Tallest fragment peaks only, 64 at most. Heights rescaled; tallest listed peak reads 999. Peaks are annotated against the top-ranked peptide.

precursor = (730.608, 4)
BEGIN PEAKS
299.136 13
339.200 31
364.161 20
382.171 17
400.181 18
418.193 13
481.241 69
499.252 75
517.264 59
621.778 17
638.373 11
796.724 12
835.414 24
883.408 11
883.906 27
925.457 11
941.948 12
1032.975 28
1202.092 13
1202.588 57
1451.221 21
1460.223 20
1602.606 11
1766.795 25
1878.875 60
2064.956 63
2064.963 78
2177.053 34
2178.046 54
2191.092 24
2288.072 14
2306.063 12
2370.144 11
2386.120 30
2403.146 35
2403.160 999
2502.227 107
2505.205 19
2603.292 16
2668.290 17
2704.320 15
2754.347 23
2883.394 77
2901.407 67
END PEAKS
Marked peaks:
299.136,b4-H2O
339.200,internal-PQI
400.181,b5-H2O
418.193,b5
499.252,b6-H2O
517.264,b6
621.778,y11^2
883.408,y16^2
1032.975,y18^2
1202.092,y21^2
1878.875,y17
2064.956,y18
2178.046,y19
2288.072,y20-H2O
2306.063,y20
2386.120,y21-NH3
2403.146,y21
2502.227,y22
2603.292,y23
2704.320,y24
Plausible peptides:
1) AGSTTVPQIWIGETHVGGC[Carbamidomethyl]DDLHALER (probable, 90%)
PTMs: carbamidomethylation on C19
Chemical formula: C125H195N37O42S
Calculated mass: 2918.3981 Da
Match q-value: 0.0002
Neutral mass: 2918.403 Da
Residues whose order the peaks leave open: A1-S3, G12-V16, G17-R27

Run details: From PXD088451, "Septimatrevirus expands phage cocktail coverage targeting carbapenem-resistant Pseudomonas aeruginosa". Protease: trypsin. The spectra were recorded on timsTOF HT.